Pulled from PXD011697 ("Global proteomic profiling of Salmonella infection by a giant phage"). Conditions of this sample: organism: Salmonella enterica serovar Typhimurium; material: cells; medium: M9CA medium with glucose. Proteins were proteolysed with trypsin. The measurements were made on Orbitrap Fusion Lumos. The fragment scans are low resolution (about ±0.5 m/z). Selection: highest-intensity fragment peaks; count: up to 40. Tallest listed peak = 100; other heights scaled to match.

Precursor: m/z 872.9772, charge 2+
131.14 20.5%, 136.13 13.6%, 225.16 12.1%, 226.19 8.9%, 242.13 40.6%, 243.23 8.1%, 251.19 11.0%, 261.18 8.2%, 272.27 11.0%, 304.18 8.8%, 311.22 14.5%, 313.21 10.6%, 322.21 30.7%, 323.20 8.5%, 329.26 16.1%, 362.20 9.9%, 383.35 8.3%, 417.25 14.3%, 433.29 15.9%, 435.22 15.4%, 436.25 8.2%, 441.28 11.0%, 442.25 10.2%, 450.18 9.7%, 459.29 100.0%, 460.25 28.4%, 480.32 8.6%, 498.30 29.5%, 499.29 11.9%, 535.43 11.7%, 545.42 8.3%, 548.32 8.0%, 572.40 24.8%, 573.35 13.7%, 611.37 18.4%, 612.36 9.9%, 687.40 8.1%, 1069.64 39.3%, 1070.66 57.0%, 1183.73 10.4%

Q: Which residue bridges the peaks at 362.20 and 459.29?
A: The gap comes to 97.09. The residue that fits is proline (P), residue mass 97.05.

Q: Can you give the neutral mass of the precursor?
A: The calculation (m/z − 1.00728) × 2 returns 1743.940 Da.

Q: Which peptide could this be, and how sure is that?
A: LQSYALPTALDIPTNK - 99%

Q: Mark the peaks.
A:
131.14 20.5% [?], 136.13 13.6% [imm(Y)], 225.16 12.1% [b2-NH3], 226.19 8.9% [?], 242.13 40.6% [b2], 243.23 8.1% [?], 251.19 11.0% [?], 261.18 8.2% [y2], 272.27 11.0% [?], 304.18 8.8% [?], 311.22 14.5% [b3-H2O], 313.21 10.6% [?], 322.21 30.7% [?], 323.20 8.5% [?], 329.26 16.1% [b3], 362.20 9.9% [y3], 383.35 8.3% [?], 417.25 14.3% [?], 433.29 15.9% [?], 435.22 15.4% [?], 436.25 8.2% [?], 441.28 11.0% [y4-H2O], 442.25 10.2% [?], 450.18 9.7% [?], 459.29 100.0% [y4], 460.25 28.4% [y4 isotope], 480.32 8.6% [?], 498.30 29.5% [?], 499.29 11.9% [?], 535.43 11.7% [y10(2+) or a5], 545.42 8.3% [b5-H2O], 548.32 8.0% [?], 572.40 24.8% [y5], 573.35 13.7% [?], 611.37 18.4% [?], 612.36 9.9% [?], 687.40 8.1% [y6], 1069.64 39.3% [y10], 1070.66 57.0% [?], 1183.73 10.4% [?]